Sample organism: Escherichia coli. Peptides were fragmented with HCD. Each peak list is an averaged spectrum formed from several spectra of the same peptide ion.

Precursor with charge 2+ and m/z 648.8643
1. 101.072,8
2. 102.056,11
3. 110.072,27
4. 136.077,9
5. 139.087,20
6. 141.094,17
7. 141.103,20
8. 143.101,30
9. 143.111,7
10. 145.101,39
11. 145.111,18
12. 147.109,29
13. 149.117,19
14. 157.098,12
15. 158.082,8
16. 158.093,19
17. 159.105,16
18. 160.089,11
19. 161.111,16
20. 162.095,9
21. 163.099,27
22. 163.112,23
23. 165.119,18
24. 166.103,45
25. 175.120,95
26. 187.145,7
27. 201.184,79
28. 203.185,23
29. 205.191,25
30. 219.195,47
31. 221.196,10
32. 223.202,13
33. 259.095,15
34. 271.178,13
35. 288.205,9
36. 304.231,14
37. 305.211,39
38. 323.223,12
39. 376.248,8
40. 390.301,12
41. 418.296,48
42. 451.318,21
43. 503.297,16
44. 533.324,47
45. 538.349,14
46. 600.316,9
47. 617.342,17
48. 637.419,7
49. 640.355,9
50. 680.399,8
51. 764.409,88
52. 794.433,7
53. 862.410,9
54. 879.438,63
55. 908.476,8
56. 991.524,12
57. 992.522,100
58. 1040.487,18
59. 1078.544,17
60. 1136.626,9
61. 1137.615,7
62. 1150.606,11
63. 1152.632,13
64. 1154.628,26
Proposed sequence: (itraq8)-IDFNGGTLR
Estimated probability: 0.99
Competing matches: none in contention
Share of listed intensity explained: 43%; Cleavages seen: 7 of 8; Organism: Escherichia coli; Residues the ladder does not order: none
Annotation:
1. 101.072,8 unassigned
2. 102.056,11 unassigned
3. 110.072,27 unassigned
4. 136.077,9 unassigned
5. 139.087,20 unassigned
6. 141.094,17 unassigned
7. 141.103,20 unassigned
8. 143.101,30 unassigned
9. 143.111,7 unassigned
10. 145.101,39 unassigned
11. 145.111,18 unassigned
12. 147.109,29 unassigned
13. 149.117,19 unassigned
14. 157.098,12 unassigned
15. 158.082,8 unassigned
16. 158.093,19 y1-17
17. 159.105,16 unassigned
18. 160.089,11 unassigned
19. 161.111,16 unassigned
20. 162.095,9 unassigned
21. 163.099,27 unassigned
22. 163.112,23 unassigned
23. 165.119,18 unassigned
24. 166.103,45 unassigned
25. 175.120,95 y1
26. 187.145,7 unassigned
27. 201.184,79 unassigned
28. 203.185,23 unassigned
29. 205.191,25 unassigned
30. 219.195,47 unassigned
31. 221.196,10 unassigned
32. 223.202,13 unassigned
33. 259.095,15 unassigned
34. 271.178,13 y2-17
35. 288.205,9 y2
36. 304.231,14 unassigned
37. 305.211,39 intact tag
38. 323.223,12 unassigned
39. 376.248,8 unassigned
40. 390.301,12 a1
41. 418.296,48 b1
42. 451.318,21 unassigned
43. 503.297,16 y5
44. 533.324,47 b2
45. 538.349,14 unassigned
46. 600.316,9 y6-17
47. 617.342,17 y6
48. 637.419,7 unassigned
49. 640.355,9 p-17(2+)
50. 680.399,8 b3
51. 764.409,88 y7
52. 794.433,7 b4
53. 862.410,9 y8-17
54. 879.438,63 y8
55. 908.476,8 b6
56. 991.524,12 b7-18
57. 992.522,100 b7-17
58. 1040.487,18 unassigned
59. 1078.544,17 unassigned
60. 1136.626,9 unassigned
61. 1137.615,7 unassigned
62. 1150.606,11 unassigned
63. 1152.632,13 unassigned
64. 1154.628,26 unassigned